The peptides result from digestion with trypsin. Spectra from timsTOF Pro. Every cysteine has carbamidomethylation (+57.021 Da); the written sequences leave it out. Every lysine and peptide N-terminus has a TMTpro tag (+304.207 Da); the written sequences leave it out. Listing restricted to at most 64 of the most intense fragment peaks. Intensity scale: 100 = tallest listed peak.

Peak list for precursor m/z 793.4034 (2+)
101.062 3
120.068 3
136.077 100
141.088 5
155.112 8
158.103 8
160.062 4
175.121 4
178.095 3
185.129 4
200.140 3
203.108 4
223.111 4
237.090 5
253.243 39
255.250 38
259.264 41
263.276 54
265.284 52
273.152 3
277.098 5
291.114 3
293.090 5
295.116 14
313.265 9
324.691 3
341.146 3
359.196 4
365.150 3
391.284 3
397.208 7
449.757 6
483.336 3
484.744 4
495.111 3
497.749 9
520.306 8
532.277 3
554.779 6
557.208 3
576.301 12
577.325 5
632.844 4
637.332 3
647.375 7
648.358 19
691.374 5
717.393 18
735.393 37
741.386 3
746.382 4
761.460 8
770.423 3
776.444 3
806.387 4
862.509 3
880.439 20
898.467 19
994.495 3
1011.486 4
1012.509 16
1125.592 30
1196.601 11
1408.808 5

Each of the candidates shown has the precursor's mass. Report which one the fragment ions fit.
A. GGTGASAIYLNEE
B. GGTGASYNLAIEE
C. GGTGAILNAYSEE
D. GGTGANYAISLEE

Option B, GGTGASYNLAIEE.

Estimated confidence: near certain, 99%
Annotation:
| m/z | ion |
|---|---|
| 277.098 | y2 |
| 520.306 | b3 |
| 577.325 | b4 |
| 648.358 | b5 |
| 735.393 | b6 |
| 898.467 | b7 |
| 1012.509 | b8 |
| 1125.592 | b9 |
| 1196.601 | b10 |
| 717.393 | b6-H2O |
| 880.439 | b7-H2O |
| 994.495 | b8-H2O |
| 136.077 | Imm-Y |